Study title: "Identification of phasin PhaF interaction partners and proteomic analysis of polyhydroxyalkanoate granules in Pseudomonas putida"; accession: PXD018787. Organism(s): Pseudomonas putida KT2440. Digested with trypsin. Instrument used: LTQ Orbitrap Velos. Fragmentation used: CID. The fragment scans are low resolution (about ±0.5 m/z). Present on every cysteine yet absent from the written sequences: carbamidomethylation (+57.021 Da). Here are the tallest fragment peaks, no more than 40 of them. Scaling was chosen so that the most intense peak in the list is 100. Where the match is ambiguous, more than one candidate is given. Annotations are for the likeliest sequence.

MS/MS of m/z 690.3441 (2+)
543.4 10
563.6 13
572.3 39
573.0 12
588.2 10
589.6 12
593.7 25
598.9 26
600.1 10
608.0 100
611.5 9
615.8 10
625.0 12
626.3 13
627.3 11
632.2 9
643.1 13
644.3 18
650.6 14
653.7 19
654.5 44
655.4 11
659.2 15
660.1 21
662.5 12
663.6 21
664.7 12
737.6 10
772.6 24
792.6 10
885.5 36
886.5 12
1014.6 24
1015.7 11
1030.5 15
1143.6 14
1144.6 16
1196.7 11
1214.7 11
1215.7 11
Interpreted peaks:
mz,ion
608.0,b11++ or y5
572.3,b10++
885.5,b8
772.6,b7
1014.6,b9
1143.6,b10
886.5,b8 13C
1015.7,b9 13C
1196.7,b11-H2O
1214.7,b11
Putative peptide: ALGKWSELEEAF 99%
Calculated mass: 1378.6769 Da
Error: -2.3 ppm
Backbone bonds with an ion: 5 of 11
Protein match: Polyhydroxyalkanoate granule-associated protein GA2 (PP_5007, Q88D21)
Protein positions: 84-95
Organism: Pseudomonas putida
Neutral mass: 1378.674 Da
Order not shown by the fragments: A1-E7